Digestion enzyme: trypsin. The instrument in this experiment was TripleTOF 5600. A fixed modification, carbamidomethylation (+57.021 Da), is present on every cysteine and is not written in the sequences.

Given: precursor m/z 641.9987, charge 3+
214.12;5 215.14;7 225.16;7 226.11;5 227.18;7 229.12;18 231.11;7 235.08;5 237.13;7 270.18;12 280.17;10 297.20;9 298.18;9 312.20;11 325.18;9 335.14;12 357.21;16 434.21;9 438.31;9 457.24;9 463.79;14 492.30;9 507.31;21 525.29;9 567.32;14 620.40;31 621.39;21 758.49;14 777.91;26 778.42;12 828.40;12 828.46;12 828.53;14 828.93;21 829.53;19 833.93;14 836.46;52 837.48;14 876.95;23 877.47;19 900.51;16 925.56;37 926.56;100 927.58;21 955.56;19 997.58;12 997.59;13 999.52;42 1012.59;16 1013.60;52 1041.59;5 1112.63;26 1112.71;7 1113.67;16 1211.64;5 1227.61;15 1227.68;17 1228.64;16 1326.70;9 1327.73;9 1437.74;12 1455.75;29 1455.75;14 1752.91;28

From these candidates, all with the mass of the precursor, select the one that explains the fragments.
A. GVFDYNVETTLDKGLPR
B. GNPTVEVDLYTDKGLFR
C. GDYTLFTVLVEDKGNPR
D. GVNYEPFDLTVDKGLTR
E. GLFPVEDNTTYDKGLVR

B
Matches among the b and y ions: 0 for A, 10 for B, 1 for C, 1 for D and 0 for E.

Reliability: 99%
Peak annotations: int. PTV-H2O at 280.17; int. PTV at 298.18; y4 at 492.30; y5 at 620.40; y13++ at 777.91; y7 at 836.46; y15++ at 876.95; y8 at 999.52; y9 at 1112.63; y11 at 1326.70; y12-H2O at 1437.74; y12 at 1455.75; y15 at 1752.91